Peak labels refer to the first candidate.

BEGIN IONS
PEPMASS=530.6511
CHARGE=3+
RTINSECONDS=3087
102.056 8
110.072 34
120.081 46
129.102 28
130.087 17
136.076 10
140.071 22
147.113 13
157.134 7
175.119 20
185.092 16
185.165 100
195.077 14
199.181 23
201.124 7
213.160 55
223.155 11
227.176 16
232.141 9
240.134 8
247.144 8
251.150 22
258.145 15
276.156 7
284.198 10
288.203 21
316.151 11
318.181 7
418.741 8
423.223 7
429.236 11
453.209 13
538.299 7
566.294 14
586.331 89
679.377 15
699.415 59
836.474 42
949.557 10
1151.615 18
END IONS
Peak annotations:
y1	175.119
y2	232.141
y6	586.331
y7	699.415
y8	836.474
y8++	418.741
y9	949.557
y11	1151.615
b2	213.160
a2	185.165
LL-CO internal	199.181
LS internal	201.124
IH-CO internal	223.155
LL internal	227.176
TVG-H2O internal	240.134
IH internal	251.150
TVG internal	258.145
LSD internal	316.151
LLSD internal	429.236
SDIH internal	453.209
imm(H)	110.072
Proposed peptide: IVLLSDIHLGPTVGR
Certainty: 98%
Calculated monoisotopic mass: 1588.9301 Da | Precursor mass error: +0.9 ppm | Measured neutral mass: 1588.931 Da | Order not shown by the fragments: I1-V2, S5-D6, G10-V13

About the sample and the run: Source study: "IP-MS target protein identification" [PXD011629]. Experimental condition: material: SDS-PAGE gel band of immunoprecipitate; treatment: immunoprecipitation with monoclonal antibody; extract: antibody pull-down, in-gel digest. Enzyme: trypsin. Fragmented by HCD.